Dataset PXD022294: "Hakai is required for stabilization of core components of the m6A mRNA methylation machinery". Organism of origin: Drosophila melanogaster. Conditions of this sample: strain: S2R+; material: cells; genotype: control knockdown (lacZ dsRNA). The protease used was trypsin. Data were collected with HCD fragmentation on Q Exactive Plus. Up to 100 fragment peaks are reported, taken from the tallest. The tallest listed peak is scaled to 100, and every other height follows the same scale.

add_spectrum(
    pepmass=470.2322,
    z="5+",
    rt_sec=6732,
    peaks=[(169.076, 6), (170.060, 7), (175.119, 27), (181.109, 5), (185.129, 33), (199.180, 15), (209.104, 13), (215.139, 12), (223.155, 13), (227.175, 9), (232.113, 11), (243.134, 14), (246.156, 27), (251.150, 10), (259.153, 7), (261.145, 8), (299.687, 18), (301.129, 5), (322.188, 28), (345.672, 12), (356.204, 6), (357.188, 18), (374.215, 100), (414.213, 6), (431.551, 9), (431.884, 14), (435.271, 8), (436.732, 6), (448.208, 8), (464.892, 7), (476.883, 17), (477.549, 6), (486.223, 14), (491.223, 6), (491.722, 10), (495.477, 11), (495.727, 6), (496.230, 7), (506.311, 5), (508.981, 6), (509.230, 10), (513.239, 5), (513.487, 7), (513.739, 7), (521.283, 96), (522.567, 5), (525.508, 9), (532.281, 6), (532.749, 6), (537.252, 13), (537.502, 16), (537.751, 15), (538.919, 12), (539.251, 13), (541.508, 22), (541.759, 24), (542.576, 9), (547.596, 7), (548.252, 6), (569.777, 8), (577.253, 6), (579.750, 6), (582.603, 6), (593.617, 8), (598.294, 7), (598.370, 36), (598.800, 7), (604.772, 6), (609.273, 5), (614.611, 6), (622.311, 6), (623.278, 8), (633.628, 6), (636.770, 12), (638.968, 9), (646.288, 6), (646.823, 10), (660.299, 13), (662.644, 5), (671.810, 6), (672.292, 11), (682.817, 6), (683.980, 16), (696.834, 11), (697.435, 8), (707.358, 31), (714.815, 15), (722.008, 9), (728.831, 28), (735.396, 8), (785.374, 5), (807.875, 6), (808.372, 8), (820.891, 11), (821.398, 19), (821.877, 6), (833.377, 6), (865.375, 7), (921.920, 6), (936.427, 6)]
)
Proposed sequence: AILAHIYHHAM(ox)HDNWFQAR
Estimated confidence: very high, 99%
Alternative assignments: nothing close
Calculated mass: 2346.1229 Da
Precursor error: +0.7 ppm
Bonds covered: 15 of 18
Source protein: Eukaryotic translation initiation factor 3 subunit C (eIF3c, A1ZAX1)
Ions assigned:
* 175.119 = y1
* 246.156 = y2
* 374.215 = y3
* 521.283 = y4
* 261.145 = y4²⁺
* 707.358 = y5
* 821.398 = y6
* 936.427 = y7
* 537.252 = y8²⁺
* 646.288 = y10²⁺
* 714.815 = y11²⁺
* 476.883 = y11³⁺
* 522.567 = y12³⁺
* 614.611 = y14³⁺
* 660.299 = y15³⁺
* 683.980 = y16³⁺
* 185.129 = b2
* 506.311 = b5
* 820.891 = b14²⁺
* 547.596 = b14³⁺
* 356.204 = y3-H2O
* 357.188 = y3-NH3
* 345.672 = y5-NH3²⁺
* 682.817 = y11-CH4SO²⁺
* 322.188 = LAH internal
* 414.213 = HIY internal
* 435.271 = ILAH internal
* 537.751 = y8²⁺ isotope